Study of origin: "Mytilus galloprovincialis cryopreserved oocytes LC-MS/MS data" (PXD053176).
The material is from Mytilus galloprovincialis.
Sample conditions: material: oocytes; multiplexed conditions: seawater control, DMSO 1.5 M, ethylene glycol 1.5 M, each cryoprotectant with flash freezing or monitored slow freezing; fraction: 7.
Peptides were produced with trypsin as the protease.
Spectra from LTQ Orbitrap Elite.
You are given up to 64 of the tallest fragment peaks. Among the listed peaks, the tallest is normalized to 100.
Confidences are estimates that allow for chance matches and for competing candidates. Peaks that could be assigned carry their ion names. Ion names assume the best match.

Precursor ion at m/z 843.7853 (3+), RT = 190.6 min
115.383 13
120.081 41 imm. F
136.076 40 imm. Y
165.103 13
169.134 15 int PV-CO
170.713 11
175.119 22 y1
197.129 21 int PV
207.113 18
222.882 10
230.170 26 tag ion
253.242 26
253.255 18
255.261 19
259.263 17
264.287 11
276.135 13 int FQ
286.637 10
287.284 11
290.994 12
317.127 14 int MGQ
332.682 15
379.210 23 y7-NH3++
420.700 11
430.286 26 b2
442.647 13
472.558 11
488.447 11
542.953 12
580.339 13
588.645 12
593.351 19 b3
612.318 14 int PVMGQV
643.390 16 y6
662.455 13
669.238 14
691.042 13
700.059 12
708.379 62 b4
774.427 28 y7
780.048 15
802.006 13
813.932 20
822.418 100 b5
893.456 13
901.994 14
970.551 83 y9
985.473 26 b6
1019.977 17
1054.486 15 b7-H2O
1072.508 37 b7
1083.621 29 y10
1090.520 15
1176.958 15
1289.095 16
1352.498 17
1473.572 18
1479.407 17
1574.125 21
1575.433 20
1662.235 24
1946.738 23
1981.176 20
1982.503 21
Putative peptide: [+229.1629]-SLYDNYSFQVIPVMGQVLAR (confidence 0.99)
PTMs: a TMT 6/10/11-plex tag on the N-terminus | Formula: C113[13C]4H182N27[15N]O32S | Monoisotopic mass: 2528.3300 Da | Mass error: +1.6 ppm | Explained intensity: 50% | Bonds covered: 11 of 19